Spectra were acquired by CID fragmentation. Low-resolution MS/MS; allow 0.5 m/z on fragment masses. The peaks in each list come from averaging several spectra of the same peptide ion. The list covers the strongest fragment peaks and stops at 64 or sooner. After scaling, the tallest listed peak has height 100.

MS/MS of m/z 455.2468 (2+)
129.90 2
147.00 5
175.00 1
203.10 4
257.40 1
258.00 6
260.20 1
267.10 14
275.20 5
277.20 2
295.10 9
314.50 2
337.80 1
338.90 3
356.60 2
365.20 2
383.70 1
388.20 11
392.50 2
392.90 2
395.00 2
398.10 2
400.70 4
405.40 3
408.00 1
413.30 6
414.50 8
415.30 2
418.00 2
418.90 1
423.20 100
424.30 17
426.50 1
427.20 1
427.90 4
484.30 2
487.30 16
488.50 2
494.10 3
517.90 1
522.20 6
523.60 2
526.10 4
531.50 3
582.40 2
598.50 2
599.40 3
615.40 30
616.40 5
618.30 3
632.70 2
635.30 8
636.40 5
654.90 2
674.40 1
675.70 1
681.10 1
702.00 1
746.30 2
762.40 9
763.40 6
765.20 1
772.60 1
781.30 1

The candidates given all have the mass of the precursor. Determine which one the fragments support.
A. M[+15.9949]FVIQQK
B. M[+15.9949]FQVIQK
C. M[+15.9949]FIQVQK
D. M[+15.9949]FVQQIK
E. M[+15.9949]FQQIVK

B fits best. Number of matched b and y ions: 7 for A, 11 for B, 8 for C, 8 for D and 7 for E.

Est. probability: 0.99
What each peak is: 147.00 = y1, 267.10 = a2, 275.20 = y2, 295.10 = b2, 388.20 = y3, 423.20 = b3, 424.30 = b3 iso1, 487.30 = y4, 522.20 = b4, 615.40 = y5, 616.40 = y5 iso1, 618.30 = b5-NH3, 635.30 = b5, 762.40 = y6, 763.40 = b6